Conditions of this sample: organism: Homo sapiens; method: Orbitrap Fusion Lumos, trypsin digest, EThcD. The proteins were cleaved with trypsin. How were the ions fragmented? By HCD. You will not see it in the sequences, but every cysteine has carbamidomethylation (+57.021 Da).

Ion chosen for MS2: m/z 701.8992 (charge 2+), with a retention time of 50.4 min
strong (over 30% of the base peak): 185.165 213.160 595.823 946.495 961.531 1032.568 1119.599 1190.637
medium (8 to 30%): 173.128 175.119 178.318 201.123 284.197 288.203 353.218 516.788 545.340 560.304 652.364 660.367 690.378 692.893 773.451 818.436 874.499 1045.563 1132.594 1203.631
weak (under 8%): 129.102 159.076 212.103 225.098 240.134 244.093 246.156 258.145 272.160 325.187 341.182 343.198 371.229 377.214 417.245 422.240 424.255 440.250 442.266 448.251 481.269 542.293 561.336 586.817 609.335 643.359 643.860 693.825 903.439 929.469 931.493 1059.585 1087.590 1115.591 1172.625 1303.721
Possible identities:
1) VLASASTLDKELR [high, 99%]
Molecular formula: C60H107N17O21 | Monoisotopic mass: 1401.7827 Da | Bonds covered: 12 of 12 | Order not shown by the fragments: none
Marked peaks: 1190.637 y11; 961.531 y8; 595.823 y11²⁺; 1119.599 y10; 185.165 a2; 213.160 b2; 1032.568 y9; 652.364 y12²⁺; 874.499 y7; 560.304 y10²⁺; 288.203 y2; 545.340 y4; 773.451 y6; 660.367 y5; 284.197 b3; 692.893 precursor-H2O²⁺; 516.788 y9²⁺; 175.119 y1; 353.218 b4-H2O; 481.269 y8²⁺; 1115.591 b11; 586.817 y11-H2O²⁺; 240.134 int KE-H2O; 1172.625 y11-H2O; 371.229 b4; 159.076 int AS; 417.245 y3; 343.198 int LASA; 643.860 y12-H2O²⁺ iso1; 258.145 int KE; 643.359 y12-H2O²⁺; 424.255 b5-H2O; 442.266 b5; 1303.721 y12
Likely interfering peptide: TVASVQQELATTR/2 at m/z 702.38, with 201.123 b2; 272.160 b3; 377.214 y3; 448.251 y4; 561.336 y5; 690.378 y6; 818.436 y7; 946.495 y8; 1045.563 y9; 1132.594 y10; 1203.631 y11